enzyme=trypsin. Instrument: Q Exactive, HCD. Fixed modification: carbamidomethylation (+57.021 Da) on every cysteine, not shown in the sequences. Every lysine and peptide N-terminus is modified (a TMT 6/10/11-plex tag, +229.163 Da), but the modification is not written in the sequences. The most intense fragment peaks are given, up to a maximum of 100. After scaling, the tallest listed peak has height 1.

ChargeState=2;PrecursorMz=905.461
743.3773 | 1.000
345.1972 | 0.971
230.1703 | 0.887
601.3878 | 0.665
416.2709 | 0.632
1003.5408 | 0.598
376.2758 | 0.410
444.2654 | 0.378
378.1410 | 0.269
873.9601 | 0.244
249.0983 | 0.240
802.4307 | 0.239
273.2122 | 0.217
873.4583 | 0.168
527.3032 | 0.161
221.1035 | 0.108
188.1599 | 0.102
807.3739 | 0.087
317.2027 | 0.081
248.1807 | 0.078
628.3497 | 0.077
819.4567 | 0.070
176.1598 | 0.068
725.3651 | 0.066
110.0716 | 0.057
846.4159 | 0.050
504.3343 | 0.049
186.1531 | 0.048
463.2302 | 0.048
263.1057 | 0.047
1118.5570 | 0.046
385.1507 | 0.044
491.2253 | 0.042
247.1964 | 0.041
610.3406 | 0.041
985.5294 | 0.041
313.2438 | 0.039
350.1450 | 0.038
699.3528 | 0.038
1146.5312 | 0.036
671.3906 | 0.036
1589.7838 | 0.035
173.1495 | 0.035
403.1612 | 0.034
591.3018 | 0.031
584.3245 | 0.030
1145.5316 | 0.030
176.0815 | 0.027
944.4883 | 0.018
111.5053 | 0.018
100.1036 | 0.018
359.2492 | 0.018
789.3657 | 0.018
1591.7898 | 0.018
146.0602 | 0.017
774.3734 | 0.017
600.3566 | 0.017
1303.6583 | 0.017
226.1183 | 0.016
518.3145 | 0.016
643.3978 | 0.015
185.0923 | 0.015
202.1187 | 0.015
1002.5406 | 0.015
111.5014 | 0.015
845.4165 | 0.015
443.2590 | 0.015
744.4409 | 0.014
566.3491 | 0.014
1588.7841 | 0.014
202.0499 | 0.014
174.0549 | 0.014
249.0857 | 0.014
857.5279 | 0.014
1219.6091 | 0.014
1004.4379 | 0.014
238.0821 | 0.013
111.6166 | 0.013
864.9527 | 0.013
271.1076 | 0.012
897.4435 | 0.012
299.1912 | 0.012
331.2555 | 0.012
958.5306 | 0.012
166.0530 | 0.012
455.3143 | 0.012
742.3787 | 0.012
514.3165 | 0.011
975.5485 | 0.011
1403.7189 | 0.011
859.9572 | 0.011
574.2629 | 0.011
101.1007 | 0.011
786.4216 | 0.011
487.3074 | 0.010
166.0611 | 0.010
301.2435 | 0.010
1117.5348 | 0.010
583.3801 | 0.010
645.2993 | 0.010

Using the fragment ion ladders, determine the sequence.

Precursor (2+) at m/z 905.461: neutral mass 1808.907 Da.

y series | from C-terminus | start H2O + H+ (19.018):
y1 376.2758: +357.2580 = K(+229.16)
y2 504.3343: +128.0585 = Q
y3 601.3878: +97.0535 = P
y? 819.4567: +218.0689 = possibly A + M(+15.99), or M + S (order not shown)
y? 1003.5408: +184.0841 = possibly P + S (order not shown)
y? 1219.6091: +216.0683 = possibly D + T, or E + S (order not shown)
The whole peptide (MH+) lies 590.31 above the last y ion, matching an open gap

The b series is read from the N-terminus and starts from a proton (1.007):
b1 345.1972: +344.1899 = D with the terminal +229.16
b2 444.2654: +99.0682 = V
b3 591.3018: +147.0364 = M(+15.99)
b5 807.3739: +216.0721 = possibly D + T, or E + S (order not shown)

Putting the steps together: DVM[Oxidation][gap 216.0721][gap 184.0841][gap 218.0689]PQK. This is not a full sequence.

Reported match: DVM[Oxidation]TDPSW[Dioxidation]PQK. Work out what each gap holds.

TD weighs 216.075, for the gap of 216.0721.
PS weighs 184.085, for the gap of 184.0841.
W[Dioxidation] weighs 218.069, for the gap of 218.0689.
The peptide's calculated mass is 1808.902 Da.

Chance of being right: 90%
Fragment ions: 185.0923: internal-PS, 226.1183: internal-PQ, 230.1703: intact tag, 317.2027: a1, 345.1972: b1, 359.2492: y1-NH3, 376.2758: y1, 385.1507: internal-PSW[Dioxidation]-H2O, 403.1612: internal-PSW[Dioxidation], 416.2709: a2, 444.2654: b2, 487.3074: y2-NH3, 504.3343: y2, 527.3032: b3-CH4SO, 583.3801: y3-H2O, 591.3018: b3, 601.3878: y3, 628.3497: b4-CH4SO, 743.3773: b5-CH4SO, 789.3657: b5-H2O, 802.4307: y4-NH3, 807.3739: b5, 819.4567: y4, 873.4583: prec-CH4SO^2, 873.9601: prec-CH4SO^2 13C, 985.5294: y6-H2O, 1003.5408: y6, 1145.5316: b8-CH4SO, 1146.5312: b8-CH4SO 13C, 1219.6091: y8